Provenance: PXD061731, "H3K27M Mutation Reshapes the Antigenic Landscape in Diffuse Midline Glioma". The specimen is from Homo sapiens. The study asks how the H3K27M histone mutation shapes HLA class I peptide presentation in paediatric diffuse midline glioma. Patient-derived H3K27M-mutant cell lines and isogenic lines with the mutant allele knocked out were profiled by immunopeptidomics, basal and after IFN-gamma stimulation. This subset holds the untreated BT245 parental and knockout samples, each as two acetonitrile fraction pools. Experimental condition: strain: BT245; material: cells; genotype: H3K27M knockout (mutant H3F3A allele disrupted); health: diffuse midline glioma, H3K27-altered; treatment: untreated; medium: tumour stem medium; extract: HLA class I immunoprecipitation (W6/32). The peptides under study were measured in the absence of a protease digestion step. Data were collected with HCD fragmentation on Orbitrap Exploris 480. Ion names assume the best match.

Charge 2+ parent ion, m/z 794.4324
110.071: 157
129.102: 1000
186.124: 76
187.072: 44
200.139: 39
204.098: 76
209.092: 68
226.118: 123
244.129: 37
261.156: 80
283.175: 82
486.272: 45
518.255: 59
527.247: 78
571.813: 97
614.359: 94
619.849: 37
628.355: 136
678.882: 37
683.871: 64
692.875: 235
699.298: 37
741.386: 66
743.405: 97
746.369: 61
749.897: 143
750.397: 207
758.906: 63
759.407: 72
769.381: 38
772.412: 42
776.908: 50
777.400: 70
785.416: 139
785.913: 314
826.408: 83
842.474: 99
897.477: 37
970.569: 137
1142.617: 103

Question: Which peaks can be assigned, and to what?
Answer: 204.098: y2 +NA; 746.369: y7; 486.272: b4; 614.359: b5 +K; 743.405: b6 +E; 842.474: b7 +V; 970.569: b8 +K; 1142.617: b10 +GD; 571.813: b10++; 628.355: b11++ +L; 692.875: b12++ +E; 749.897: b13++ +N; 187.072: y2-NH3; 683.871: b12-H2O++; 741.386: b13-NH3++; 785.416: prec-H2O++; 785.913: prec-NH3++; 186.124: int. KG; 750.397: b13++ iso1

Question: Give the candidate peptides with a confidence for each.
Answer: ESIRKEVKGDLENA (0.90)

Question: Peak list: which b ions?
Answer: b4, b5, b6, b7, b8, b10, b11, b12 and b13.

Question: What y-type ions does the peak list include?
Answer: y2 and y7.

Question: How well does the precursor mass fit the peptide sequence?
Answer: Against the calculated m/z of 794.4205, the error is +15.0 ppm.